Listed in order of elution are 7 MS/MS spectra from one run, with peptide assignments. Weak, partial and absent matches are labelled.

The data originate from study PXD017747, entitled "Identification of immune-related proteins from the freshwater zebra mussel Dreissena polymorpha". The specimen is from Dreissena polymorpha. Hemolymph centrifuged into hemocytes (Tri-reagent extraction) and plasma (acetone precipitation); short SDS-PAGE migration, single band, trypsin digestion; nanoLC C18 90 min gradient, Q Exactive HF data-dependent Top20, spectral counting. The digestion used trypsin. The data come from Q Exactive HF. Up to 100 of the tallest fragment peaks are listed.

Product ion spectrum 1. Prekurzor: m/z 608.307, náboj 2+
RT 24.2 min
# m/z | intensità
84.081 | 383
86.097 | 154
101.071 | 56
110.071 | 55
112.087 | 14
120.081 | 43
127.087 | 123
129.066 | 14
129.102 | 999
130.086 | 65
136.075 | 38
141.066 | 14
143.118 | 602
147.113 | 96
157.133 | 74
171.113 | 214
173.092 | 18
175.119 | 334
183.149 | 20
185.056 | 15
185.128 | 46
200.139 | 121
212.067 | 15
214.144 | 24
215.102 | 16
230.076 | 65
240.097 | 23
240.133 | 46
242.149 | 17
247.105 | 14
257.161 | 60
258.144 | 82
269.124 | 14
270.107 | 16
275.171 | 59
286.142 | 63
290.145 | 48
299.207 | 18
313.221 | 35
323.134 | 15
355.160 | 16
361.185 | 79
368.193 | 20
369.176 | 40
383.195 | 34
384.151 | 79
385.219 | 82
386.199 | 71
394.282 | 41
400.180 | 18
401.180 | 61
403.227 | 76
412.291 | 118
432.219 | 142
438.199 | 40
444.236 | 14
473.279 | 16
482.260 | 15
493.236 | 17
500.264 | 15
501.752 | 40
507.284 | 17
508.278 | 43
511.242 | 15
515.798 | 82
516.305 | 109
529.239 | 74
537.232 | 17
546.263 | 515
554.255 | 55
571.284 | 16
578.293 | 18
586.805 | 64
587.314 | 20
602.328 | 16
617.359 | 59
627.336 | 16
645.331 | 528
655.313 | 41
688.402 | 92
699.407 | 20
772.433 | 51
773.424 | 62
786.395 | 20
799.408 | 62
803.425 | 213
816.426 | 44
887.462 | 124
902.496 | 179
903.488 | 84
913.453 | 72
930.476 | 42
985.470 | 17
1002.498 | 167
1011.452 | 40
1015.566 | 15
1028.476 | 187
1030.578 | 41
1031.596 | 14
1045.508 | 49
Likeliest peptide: AVDNK[Carbamyl]VNAADR (highly likely)
Cleavages seen: 9 of 10
What each peak is: y1 = 175.119 | y2 = 290.145 | y3 = 361.185 | y4 = 432.219 | y5 = 546.263 | y6 = 645.331 | y7 = 816.426 | y8 = 930.476 | y9 = 1045.508 | b2 = 171.113 | b3 = 286.142 | b4 = 400.180 | b5 = 571.284 | y5-17 = 529.239 | y7-17 = 799.408 | y8-17 = 913.453 | y9-17 = 1028.476 | b5-17 = 554.255 | a2 = 143.118 | a3 = 258.144 | int NK[Carbamyl]V = 385.219 | int DNK[Carbamyl] = 401.180 | Imm-R-17 = 112.087

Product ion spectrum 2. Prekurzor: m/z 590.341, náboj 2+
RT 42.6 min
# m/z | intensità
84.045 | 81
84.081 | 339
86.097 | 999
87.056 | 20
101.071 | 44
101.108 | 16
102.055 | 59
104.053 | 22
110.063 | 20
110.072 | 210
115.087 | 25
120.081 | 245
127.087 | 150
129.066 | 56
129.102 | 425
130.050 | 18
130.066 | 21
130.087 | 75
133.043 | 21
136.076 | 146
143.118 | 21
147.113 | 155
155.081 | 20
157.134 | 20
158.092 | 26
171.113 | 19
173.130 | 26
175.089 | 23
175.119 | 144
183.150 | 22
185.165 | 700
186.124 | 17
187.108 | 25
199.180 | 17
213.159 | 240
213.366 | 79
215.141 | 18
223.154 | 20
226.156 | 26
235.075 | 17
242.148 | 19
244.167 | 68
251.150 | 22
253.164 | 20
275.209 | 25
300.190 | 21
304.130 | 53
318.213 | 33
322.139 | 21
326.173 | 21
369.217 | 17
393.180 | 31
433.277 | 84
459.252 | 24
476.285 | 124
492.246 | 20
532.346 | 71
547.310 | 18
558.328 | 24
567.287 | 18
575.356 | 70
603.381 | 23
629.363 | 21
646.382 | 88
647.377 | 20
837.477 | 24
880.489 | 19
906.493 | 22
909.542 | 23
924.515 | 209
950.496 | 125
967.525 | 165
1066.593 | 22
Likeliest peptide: IVSSFAVGTK[Carbamyl]K (highly likely)
Cleavages seen: 8 of 10
What each peak is: y1 = 147.113 | y2 = 318.213 | y4 = 476.285 | y5 = 575.356 | y6 = 646.382 | y8 = 880.489 | y9 = 967.525 | y10 = 1066.593 | b2 = 213.159 | b3 = 300.190 | y1-18 = 129.102 | y1-17 = 130.087 | y4-17 = 459.252 | y5-17 = 558.328 | y6-17 = 629.363 | y9-17 = 950.496 | b4-18 = 369.217 | a2 = 185.165 | int AV-28 = 143.118 | int AV = 171.113 | int VS = 187.108 | int SSF-18 = 304.130 | int SSF = 322.139 | int SSFA = 393.180 | Imm-K-17 = 84.081 | Imm-L/I = 86.097 | Imm-K = 101.108 | Imm-F = 120.081

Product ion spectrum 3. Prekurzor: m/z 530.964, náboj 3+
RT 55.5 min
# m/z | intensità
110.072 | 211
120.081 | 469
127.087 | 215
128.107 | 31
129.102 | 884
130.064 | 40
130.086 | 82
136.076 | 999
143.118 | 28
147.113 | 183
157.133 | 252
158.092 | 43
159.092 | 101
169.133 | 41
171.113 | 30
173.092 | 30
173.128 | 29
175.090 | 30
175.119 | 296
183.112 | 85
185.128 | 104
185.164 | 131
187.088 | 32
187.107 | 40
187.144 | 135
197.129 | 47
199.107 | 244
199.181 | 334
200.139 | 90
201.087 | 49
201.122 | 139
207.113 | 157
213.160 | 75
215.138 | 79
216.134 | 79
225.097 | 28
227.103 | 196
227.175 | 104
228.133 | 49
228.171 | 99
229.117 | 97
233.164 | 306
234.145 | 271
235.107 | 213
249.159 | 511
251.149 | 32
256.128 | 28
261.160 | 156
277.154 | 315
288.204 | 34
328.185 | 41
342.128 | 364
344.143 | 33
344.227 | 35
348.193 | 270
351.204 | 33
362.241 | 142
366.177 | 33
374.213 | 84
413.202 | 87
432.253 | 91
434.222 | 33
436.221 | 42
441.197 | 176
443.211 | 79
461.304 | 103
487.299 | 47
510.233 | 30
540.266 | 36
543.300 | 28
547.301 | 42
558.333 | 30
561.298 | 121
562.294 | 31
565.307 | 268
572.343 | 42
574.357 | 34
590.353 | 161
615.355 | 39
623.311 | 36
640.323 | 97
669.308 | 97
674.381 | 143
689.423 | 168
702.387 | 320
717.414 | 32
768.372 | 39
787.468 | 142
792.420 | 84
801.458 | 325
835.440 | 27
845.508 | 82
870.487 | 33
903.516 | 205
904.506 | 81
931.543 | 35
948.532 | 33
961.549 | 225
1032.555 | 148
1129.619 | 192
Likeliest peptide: IYALPEDVVEVKSK at M+1 (almost certain)
Cleavages seen: 11 of 13
What each peak is: y1 = 147.113 | y2 = 234.145 | y3 = 362.241 | y4 = 461.304 | y5 = 590.353 | y6 = 689.423 | y8 = 903.516 | y9 = 1032.555 | y10 = 1129.619 | y10^2 = 565.307 | b2 = 277.154 | b3 = 348.193 | b5 = 558.333 | y1-18 = 129.102 | y1-17 = 130.086 | y2-18 = 216.134 | y3-18 = 344.227 | y5-18 = 572.343 | a2 = 249.159 | int VVE = 328.185 | int PED = 342.128 | int PEDV = 441.197 | int EDVV = 443.211 | int PEDVV = 540.266 | int PEDVVE = 669.308 | Imm-Y = 136.076

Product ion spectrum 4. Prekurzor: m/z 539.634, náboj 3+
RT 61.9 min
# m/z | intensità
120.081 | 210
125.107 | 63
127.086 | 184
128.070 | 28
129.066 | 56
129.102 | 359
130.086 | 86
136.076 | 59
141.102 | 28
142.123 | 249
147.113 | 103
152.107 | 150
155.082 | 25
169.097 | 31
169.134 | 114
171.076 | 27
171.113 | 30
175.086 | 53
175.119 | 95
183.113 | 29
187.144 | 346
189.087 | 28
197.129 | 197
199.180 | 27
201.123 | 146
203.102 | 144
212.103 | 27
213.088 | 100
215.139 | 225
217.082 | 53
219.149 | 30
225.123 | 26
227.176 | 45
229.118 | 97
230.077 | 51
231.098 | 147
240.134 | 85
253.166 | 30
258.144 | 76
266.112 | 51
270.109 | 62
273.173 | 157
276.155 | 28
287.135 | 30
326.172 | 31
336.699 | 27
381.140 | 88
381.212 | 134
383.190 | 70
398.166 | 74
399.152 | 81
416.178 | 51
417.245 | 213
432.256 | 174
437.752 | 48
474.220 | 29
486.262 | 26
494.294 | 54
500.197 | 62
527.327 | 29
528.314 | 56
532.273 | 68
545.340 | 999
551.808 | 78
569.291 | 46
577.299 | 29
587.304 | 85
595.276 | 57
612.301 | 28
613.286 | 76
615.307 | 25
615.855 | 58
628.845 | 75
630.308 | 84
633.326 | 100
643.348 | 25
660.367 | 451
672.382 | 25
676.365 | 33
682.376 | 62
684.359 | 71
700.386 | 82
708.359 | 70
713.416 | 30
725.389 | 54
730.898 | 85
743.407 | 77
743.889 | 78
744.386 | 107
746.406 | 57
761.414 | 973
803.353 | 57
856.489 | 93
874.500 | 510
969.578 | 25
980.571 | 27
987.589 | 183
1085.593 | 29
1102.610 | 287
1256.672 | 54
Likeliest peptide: [Carbamyl]-LTEKDLLTDIREK (highly likely)
Cleavages seen: 12 of 12
What each peak is: y1 = 147.113 | y2 = 276.155 | y3 = 432.256 | y4 = 545.340 | y4^2 = 273.173 | y5 = 660.367 | y6 = 761.414 | y6^2 = 381.212 | y7 = 874.500 | y7^2 = 437.752 | y8 = 987.589 | y8^2 = 494.294 | y9 = 1102.610 | y9^2 = 551.808 | y10^2 = 615.855 | y12^2 = 730.898 | b2 = 258.144 | b5 = 630.308 | y1-17 = 130.086 | y4-18 = 527.327 | y4-17 = 528.314 | y6-17 = 744.386 | y8-18 = 969.578 | y9-17 = 1085.593 | b2-18 = 240.134 | b5-18 = 612.301 | b5-17 = 613.286 | b6-18 = 725.389 | a1 = 129.102 | int LT-28 = 187.144 | int TD-28 = 189.087 | int LT-18 = 197.129 | int LL-28 = 199.180 | int DL-28 = 201.123 | int TE-28 = 203.102 | int TE-18 = 213.088 | int LT = 215.139 | int TD = 217.082 | int LL = 227.176 | int DL = 229.118 | int TE = 231.098 | int TEKD = 474.220

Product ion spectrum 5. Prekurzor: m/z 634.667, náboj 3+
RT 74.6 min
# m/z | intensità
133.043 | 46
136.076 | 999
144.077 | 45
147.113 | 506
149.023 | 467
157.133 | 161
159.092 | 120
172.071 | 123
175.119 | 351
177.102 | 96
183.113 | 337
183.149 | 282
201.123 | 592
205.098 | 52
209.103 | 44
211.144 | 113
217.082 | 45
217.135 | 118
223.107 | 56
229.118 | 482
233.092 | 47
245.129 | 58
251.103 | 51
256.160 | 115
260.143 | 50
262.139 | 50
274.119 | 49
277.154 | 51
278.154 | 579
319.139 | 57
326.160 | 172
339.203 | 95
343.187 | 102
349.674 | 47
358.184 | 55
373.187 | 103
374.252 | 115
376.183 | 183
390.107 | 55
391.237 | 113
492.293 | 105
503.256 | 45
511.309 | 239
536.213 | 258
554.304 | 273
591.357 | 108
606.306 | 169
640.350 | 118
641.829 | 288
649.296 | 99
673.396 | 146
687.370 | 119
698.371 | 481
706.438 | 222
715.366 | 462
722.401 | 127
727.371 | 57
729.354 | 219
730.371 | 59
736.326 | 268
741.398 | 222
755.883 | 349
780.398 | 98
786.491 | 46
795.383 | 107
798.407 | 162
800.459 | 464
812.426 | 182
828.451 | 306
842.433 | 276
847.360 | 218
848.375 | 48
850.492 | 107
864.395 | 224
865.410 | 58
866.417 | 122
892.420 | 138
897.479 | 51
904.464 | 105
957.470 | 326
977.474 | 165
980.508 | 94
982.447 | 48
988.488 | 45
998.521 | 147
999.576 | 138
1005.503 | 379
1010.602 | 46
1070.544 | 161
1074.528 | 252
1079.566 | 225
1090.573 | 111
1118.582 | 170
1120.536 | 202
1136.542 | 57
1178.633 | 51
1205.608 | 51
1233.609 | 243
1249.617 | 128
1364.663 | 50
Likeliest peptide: WRPFQLPLQSLC[Carbamidomethyl]GGDK (highly likely)
Cleavages seen: 11 of 15
What each peak is: y1 = 147.113 | y2 = 262.139 | y4 = 376.183 | y5 = 536.213 | y6 = 649.296 | y7 = 736.326 | y8 = 864.395 | y9 = 977.474 | y10 = 1074.528 | y14^2 = 780.398 | b2 = 343.187 | b5 = 715.366 | b5^2 = 358.184 | b6 = 828.451 | y8-17 = 847.360 | b2-17 = 326.160 | b5-17^2 = 349.674 | a5 = 687.370 | a6 = 800.459 | int QLP = 339.203 | int PFQ = 373.187 | int C[Carbamidomethyl]GGD = 390.107 | Imm-C(cam) = 133.043 | Imm-W = 159.092

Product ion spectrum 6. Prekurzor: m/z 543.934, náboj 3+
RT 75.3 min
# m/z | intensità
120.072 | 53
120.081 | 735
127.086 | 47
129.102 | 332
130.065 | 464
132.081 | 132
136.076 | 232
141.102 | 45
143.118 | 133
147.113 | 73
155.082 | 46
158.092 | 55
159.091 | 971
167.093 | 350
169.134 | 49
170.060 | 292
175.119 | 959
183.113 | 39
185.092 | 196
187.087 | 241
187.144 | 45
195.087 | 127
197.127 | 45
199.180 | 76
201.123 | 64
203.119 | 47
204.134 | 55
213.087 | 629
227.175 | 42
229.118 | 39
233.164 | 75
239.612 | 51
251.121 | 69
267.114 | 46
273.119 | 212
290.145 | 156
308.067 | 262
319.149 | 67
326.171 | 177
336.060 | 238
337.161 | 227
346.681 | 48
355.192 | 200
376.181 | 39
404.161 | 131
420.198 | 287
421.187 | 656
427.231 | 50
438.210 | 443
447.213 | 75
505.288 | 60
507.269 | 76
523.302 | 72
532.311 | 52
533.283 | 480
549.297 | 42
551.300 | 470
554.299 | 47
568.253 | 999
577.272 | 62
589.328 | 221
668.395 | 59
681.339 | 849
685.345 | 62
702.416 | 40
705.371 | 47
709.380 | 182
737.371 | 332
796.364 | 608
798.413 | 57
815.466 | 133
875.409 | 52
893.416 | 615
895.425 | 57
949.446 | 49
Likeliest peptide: AAH[Carbamidomethyl]TLWPDLFMDR (about even); else [Carbamidomethyl]-AAHTLWPDLFMDR (less likely)
The fragments leave the site open.
What each peak is, assuming the first: y1 = 175.119 | y2 = 290.145 | y3 = 421.187 | y4 = 568.253 | y5 = 681.339 | y6 = 796.364 | y7 = 893.416 | y7^2 = 447.213 | b3 = 337.161 | b4 = 438.210 | b5 = 551.300 | b6 = 737.371 | b8 = 949.446 | y1-17 = 158.092 | y2-17 = 273.119 | y3-17 = 404.161 | y7-18 = 875.409 | b3-18 = 319.149 | b4-18 = 420.198 | b5-18 = 533.283 | a6 = 709.380 | int PD-28 = 185.092 | int DL-28 = 201.123 | int PD = 213.087 | int DL = 229.118 | int PDL = 326.171 | Imm-F = 120.081 | Imm-W = 159.091

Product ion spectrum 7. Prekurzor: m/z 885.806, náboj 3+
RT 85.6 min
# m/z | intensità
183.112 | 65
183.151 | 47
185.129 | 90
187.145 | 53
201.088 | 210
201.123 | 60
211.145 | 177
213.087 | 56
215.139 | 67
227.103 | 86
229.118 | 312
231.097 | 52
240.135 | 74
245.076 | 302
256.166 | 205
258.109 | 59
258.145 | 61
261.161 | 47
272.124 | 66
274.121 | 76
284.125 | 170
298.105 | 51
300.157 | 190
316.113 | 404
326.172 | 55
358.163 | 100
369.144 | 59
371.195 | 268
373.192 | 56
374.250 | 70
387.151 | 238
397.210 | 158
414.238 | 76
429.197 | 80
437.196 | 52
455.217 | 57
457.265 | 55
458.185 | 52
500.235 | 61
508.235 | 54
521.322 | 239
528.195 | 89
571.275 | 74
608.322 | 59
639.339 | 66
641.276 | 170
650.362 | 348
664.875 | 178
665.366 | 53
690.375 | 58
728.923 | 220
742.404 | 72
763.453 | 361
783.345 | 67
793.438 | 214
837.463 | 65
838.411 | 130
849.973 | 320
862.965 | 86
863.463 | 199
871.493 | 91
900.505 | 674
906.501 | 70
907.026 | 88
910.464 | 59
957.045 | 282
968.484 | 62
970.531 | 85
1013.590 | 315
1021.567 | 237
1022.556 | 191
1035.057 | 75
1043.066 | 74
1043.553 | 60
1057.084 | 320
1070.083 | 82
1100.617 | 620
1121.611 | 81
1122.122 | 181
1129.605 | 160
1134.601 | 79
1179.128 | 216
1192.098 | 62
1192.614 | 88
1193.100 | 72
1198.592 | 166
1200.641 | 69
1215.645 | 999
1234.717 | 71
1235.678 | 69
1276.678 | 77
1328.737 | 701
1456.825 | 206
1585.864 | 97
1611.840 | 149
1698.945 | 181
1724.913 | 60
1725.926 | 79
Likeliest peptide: unidentified